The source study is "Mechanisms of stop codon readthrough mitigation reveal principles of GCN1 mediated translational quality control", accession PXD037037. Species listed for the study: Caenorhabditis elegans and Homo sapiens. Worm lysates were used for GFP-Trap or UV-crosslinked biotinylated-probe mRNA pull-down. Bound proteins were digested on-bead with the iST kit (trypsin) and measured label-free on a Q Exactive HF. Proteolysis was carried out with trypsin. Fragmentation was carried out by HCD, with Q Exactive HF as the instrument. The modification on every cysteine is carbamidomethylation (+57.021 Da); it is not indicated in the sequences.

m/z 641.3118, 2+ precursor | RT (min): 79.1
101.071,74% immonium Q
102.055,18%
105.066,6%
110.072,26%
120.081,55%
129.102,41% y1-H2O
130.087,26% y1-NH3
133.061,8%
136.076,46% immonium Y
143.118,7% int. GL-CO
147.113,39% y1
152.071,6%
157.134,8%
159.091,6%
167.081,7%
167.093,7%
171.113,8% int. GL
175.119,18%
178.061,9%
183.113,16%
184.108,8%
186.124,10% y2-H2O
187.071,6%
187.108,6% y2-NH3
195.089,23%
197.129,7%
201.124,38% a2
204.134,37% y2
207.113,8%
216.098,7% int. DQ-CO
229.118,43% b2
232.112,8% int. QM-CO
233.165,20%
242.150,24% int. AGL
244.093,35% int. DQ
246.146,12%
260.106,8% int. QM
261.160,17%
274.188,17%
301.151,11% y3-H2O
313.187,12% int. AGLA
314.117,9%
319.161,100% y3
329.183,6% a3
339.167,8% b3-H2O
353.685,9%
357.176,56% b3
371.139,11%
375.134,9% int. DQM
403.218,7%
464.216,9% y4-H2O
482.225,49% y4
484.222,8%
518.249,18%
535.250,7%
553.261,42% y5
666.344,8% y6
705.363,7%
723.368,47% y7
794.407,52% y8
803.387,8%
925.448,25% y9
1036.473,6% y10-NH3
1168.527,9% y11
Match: LDQMAGLAYN(deam)GK
How sure: firm
Alternative assignments: nothing close
Modified residues: deamidation on N10 | Formula: C55H88N14O19S | Calculated monoisotopic mass: 1280.6071 Da | Precursor mass error: +1.5 ppm | Bond coverage: 11 of 11 | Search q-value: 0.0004 | Source protein: Uncharacterized protein C44B7.5 (C44B7.5, Q18594) | Residues: 108-119 | Protein's organism: Caenorhabditis elegans | Observed mass: 1280.609 Da